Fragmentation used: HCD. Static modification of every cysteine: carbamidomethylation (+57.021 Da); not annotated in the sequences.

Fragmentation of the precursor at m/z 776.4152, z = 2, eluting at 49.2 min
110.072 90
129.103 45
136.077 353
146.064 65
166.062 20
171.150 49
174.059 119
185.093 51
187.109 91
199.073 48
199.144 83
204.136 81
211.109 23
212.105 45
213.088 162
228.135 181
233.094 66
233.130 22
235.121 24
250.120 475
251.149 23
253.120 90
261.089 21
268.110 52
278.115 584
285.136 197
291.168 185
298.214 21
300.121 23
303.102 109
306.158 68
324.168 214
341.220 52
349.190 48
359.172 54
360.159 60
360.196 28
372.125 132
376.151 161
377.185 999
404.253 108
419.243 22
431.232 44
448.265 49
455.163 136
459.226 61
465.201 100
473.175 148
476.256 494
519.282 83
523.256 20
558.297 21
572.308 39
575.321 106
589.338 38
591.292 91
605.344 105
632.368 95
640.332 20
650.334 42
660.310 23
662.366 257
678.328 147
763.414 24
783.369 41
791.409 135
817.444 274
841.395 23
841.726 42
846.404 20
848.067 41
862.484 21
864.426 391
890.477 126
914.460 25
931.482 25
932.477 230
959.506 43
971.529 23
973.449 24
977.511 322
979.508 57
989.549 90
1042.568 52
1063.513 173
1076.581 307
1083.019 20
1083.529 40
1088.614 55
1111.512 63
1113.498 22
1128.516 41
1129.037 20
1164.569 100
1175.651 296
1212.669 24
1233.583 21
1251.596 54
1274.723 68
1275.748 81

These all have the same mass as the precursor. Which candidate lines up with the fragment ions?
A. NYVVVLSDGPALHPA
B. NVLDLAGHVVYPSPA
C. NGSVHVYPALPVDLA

Option A. Matches among the b and y ions: 13 for A, 1 for B and 0 for C.

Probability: 99%
Annotation: 377.185 (b3) | 278.115 (b2) | 476.256 (b4) | 250.120 (a2) | 864.426 (y9) | 136.077 (Y immonium) | 977.511 (y10) | 1076.581 (y11) | 1175.651 (y12) | 662.366 (y7) | 324.168 (y3) | 575.321 (b5) | 605.344 (y6) | 187.109 (y2) | 110.072 (H immonium) | 199.144 (int. VV) | 1274.723 (y13) | 306.158 (y3-H2O) | 459.226 (b4-NH3) | 360.159 (b3-NH3) | 359.172 (b3-H2O) | 171.150 (int. VV-CO) | 349.190 (a3) | 959.506 (y10-H2O) | 235.121 (int. HP) | 419.243 (y4-H2O) | 558.297 (b5-NH3) | 298.214 (int. VVV) | 261.089 (b2-NH3)